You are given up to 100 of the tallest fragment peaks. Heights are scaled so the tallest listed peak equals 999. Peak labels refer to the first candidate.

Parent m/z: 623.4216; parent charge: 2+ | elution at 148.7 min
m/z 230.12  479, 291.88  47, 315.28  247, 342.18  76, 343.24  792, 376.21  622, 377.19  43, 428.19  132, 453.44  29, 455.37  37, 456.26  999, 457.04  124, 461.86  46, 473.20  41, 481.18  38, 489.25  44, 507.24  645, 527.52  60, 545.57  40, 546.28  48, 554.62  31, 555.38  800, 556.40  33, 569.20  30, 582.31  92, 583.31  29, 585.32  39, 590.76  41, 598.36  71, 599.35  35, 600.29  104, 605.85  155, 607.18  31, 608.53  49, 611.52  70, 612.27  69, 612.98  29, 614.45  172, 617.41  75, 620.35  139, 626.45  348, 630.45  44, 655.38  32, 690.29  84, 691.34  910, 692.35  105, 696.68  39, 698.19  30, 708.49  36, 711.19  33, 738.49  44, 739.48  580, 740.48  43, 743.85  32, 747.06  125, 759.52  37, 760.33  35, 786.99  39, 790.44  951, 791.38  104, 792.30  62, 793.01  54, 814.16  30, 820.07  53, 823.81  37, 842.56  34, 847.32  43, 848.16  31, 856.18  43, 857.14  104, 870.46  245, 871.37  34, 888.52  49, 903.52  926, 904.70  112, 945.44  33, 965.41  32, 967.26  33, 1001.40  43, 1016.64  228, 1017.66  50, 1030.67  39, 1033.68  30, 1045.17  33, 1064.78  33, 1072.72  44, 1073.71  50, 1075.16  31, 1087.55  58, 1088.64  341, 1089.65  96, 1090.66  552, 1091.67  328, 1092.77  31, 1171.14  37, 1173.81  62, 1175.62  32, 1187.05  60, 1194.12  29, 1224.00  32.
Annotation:
m/z 315.28: a1
m/z 343.24: b1
m/z 376.21: y1
m/z 377.19: y1 M+1
m/z 428.19: a2
m/z 456.26: b2
m/z 489.25: y2-H2O
m/z 507.24: y2
m/z 555.38: b3
m/z 556.40: b3 M+1
m/z 598.36: a4
m/z 614.45: parent-H2O²⁺
m/z 620.35: y3
m/z 626.45: b4
m/z 691.34: y4
m/z 692.35: y4 M+1
m/z 739.48: b5
m/z 740.48: b5 M+1
m/z 790.44: y5
m/z 791.38: y5 M+1
m/z 842.56: a6
m/z 870.46: b6
m/z 871.37: b6 M+1
m/z 903.52: y6
m/z 904.70: y6 M+1
Sequences that fit:
#1 [TMT6plex]-LIVALMK[TMT6plex] (0.90)
#2 [TMT6plex]-ILVAIMK[TMT6plex] (0.10)
Chemical formula: C53[13C]8H110N10[15N]2O12S
Calculated mass: 1244.8296 Da
Mass error: -0.8 ppm
Share of listed intensity explained: 63%
Residues the ladder does not order: none

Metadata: The sample originates from Homo sapiens. Peptides were generated by digestion with trypsin. Precursors were fragmented using CID; instrument: Orbitrap Fusion. Low-resolution MS/MS; allow 0.5 m/z on fragment masses.